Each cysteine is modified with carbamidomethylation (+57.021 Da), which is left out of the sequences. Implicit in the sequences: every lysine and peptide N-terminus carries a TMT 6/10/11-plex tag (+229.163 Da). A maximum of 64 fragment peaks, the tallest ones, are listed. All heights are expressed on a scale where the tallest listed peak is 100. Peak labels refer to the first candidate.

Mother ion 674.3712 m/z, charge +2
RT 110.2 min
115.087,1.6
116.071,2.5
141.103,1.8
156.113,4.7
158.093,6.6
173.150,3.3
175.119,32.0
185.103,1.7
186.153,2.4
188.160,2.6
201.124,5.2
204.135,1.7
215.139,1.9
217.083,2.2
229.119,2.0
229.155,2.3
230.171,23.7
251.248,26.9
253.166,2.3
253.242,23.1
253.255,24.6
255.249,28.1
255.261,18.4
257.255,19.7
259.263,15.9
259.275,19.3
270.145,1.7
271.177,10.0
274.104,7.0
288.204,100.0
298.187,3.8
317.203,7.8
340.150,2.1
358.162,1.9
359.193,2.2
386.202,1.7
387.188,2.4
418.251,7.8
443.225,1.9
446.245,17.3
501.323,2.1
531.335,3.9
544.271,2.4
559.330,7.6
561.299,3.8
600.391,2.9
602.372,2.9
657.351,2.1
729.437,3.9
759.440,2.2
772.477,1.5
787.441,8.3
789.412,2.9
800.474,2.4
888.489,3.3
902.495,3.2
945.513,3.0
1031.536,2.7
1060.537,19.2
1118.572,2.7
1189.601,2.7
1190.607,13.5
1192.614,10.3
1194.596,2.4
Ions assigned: y(1)-NH3 = 158.09, y(1) = 175.12, int(LD-CO) = 201.12, int(IT) = 215.14, int(LD) = 229.12, tag ion = 230.17, y(2)-NH3 = 271.18, int(TGD) = 274.10, y(2) = 288.20, b(1) = 317.20, int(ELD-H2O) = 340.15, int(ELD) = 358.16, y(3)-NH3 = 386.20, int(DITG) = 387.19, a(2) = 418.25, y(4)-NH3 = 443.23, b(2) = 446.25, a(3) = 531.34, y(5)-NH3 = 544.27, b(3) = 559.33, y(5) = 561.30, b(5) = 787.44, y(7) = 789.41, b(6) = 888.49, y(8) = 902.50, b(7) = 945.51, y(9) = 1031.54, b(8) = 1060.54
Rank 1: SELDITGDIR, probability 99%
Bond coverage: 8 of 9 | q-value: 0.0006

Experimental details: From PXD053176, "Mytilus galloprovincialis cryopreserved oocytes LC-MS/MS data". Taxon: Mytilus galloprovincialis. Sample conditions: material: oocytes; multiplexed conditions: seawater control, DMSO 1.5 M, ethylene glycol 1.5 M, each cryoprotectant with flash freezing or monitored slow freezing; fraction: 2. Protease used: trypsin. Run on LTQ Orbitrap Elite.